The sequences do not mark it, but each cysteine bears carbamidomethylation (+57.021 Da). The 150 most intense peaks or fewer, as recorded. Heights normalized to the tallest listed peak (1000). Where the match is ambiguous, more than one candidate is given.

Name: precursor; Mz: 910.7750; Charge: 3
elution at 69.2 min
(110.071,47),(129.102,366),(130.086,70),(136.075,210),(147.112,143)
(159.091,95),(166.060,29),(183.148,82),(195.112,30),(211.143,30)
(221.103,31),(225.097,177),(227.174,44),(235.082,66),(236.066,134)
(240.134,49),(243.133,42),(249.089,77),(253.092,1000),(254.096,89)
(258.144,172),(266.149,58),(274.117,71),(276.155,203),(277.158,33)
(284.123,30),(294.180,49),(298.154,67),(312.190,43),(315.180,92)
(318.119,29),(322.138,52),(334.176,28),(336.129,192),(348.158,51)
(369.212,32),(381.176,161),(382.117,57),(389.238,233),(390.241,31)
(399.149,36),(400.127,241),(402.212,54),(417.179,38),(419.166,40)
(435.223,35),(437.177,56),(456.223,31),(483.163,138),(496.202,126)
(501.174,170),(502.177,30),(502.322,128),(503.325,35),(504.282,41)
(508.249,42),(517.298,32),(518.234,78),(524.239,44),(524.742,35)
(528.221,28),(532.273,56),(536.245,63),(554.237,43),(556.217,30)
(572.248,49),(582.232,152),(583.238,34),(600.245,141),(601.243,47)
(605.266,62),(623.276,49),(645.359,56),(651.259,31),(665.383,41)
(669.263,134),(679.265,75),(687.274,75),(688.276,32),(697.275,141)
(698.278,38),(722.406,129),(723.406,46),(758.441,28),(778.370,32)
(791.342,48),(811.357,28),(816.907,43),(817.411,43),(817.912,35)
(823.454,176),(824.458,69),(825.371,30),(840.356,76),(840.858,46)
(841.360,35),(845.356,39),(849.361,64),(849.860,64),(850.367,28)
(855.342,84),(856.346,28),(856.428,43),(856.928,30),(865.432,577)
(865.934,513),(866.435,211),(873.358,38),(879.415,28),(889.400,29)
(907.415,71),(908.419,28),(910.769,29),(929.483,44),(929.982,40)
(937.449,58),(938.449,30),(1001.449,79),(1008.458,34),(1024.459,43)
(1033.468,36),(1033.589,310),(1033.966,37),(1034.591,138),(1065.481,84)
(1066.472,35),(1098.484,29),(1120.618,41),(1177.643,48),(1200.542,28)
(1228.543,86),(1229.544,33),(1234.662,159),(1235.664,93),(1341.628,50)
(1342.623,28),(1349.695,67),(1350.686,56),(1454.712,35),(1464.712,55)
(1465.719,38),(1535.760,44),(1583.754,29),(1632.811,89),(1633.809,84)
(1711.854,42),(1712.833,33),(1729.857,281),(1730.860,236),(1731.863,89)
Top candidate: DHM(ox)TVSWKPPADDGGSPITGYLLEK (prob. 0.99)
Bond coverage: 22 of 24
Protein match: Titin (TTN, Q8WZ42)
Organism: Homo sapiens
Annotation: 147.112 (y1 +K), 276.155 (y2 +E), 389.238 (y3 +L), 502.322 (y4 +L), 665.383 (y5 +Y), 722.406 (y6 +G), 823.454 (y7 +T), 1033.589 (y9 +PI), 517.298 (y9²⁺), 1120.618 (y10 +S), 1177.643 (y11 +G), 1234.662 (y12 +G), 1349.695 (y13 +D), 1464.712 (y14 +D), 1535.760 (y15 +A), 1632.811 (y16 +P), 816.907 (y16²⁺), 1729.857 (y17 +P), 865.432 (y17²⁺), 929.483 (y18²⁺ +K), 253.092 (b2 +DH), 400.127 (b3 +M(ox)), 501.174 (b4 +T), 600.245 (b5 +V), 687.274 (b6 +S), 873.358 (b7 +W), 437.177 (b7²⁺), 1001.449 (b8 +K), 849.361 (b16²⁺), 1033.468 (b20²⁺), 129.102 (y1-H2O), 130.086 (y1-NH3), 258.144 (y2-H2O), 1711.854 (y17-H2O), 1712.833 (y17-NH3), 856.428 (y17-H2O²⁺), 235.082 (b2-H2O), 336.129 (b3-CH4SO), 382.117 (b3-H2O), 483.163 (b4-H2O), 536.245 (b5-CH4SO), 582.232 (b5-H2O), 623.276 (b6-CH4SO), 669.263 (b6-H2O), 855.342 (b7-H2O), 937.449 (b8-CH4SO), 840.356 (b16-H2O²⁺), 1024.459 (b20-H2O²⁺), 225.097 (a2), 572.248 (a5), 845.356 (a7), 910.769 (precursor³⁺), 183.148 (internal PI-CO), 195.112 (internal PP), 211.143 (internal PI), 227.174 (internal LL), 243.133 (internal LE), 249.089 (internal M(ox)T), 266.149 (internal PPA), 274.117 (internal SW), 284.123 (internal PAD), 294.180 (internal PIT-H2O), 312.190 (internal PIT), 315.180 (internal WK), 322.138 (internal TGY), 334.176 (internal GYL), 348.158 (internal M(ox)TV), 369.212 (internal PITG), 381.176 (internal PPAD), 399.149 (internal PADD), 402.212 (internal SWK), 435.223 (internal ITGY), 496.202 (internal PPADD), 532.273 (internal PITGY), 645.359 (internal PITGYL), 110.071 (imm H), 136.075 (imm Y), 159.091 (imm W), 254.096 (b2 iso1), 277.158 (y2 iso1), 390.241 (y3 iso1), 502.177 (b4 iso1), 503.325 (y4 iso1), 583.238 (b5-H2O iso1), 601.243 (b5 iso1), 688.276 (b6 iso1), 723.406 (y6 iso1), 817.411 (y16²⁺ iso1), 817.912 (y16²⁺ iso2), 824.458 (y7 iso1), 840.858 (b16-H2O²⁺ iso1), 841.360 (b16-H2O²⁺ iso2), 849.860 (b16²⁺ iso1), 850.367 (b16²⁺ iso2), 856.346 (b7-H2O iso1), 856.928 (y17-H2O²⁺ iso1), 865.934 (y17²⁺ iso1), 866.435 (y17²⁺ iso2), 929.982 (y18²⁺ iso1), 938.449 (b8-CH4SO iso1), 1033.966 (b20²⁺ iso1), 1034.591 (y9 iso1), 1235.664 (y12 iso1), 1465.719 (y14 iso1), 1633.809 (y16 iso1), 1730.860 (y17 iso1), 1731.863 (y17 iso2)

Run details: Derived from Homo sapiens. Digestion of the proteins employed trypsin. Fragmentation used: HCD.